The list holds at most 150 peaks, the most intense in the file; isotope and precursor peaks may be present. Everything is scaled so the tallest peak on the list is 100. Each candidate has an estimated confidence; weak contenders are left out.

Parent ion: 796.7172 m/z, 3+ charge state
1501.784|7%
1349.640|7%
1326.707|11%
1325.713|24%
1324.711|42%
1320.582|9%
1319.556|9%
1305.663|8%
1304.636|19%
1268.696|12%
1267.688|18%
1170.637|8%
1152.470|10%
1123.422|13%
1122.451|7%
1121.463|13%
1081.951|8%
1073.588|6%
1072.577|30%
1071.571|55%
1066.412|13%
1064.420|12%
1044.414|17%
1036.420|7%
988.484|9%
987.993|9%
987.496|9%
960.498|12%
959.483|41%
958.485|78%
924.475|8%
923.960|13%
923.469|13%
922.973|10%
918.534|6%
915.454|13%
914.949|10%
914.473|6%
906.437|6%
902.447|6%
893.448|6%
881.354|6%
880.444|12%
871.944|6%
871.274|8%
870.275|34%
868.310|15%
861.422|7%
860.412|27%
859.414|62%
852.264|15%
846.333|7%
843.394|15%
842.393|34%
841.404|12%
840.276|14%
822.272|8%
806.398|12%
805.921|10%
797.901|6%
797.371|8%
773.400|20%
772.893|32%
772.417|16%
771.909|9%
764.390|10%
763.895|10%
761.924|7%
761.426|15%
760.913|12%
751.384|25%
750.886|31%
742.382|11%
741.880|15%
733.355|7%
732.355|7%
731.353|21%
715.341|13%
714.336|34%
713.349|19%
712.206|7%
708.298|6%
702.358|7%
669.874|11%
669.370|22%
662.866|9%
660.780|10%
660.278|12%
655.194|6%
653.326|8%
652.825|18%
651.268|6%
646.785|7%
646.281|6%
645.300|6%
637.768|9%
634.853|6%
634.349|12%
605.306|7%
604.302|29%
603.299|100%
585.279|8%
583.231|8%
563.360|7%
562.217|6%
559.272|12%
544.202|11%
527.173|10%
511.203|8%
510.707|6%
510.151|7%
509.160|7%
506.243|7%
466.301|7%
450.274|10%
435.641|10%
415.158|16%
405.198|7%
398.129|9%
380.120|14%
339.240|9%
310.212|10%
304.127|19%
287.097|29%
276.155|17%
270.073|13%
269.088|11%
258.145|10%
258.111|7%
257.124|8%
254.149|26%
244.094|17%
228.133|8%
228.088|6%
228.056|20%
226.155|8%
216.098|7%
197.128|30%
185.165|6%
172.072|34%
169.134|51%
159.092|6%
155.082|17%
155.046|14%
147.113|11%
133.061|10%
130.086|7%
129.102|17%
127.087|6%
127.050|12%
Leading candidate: unassigned
Observed mass: 2387.130 Da

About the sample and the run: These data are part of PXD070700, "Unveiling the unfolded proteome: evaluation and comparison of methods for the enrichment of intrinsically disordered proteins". Sample from Homo sapiens. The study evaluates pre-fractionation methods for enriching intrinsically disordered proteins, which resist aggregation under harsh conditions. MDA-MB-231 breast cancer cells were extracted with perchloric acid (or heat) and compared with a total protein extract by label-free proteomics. Conditions of this sample: strain: MDA-MB-231; material: cells; health: breast adenocarcinoma; medium: DMEM with 10% fetal bovine serum; extract: perchloric acid extraction (5%). Cleavage enzyme: trypsin. Run on Orbitrap Exploris 240, fragmented with HCD.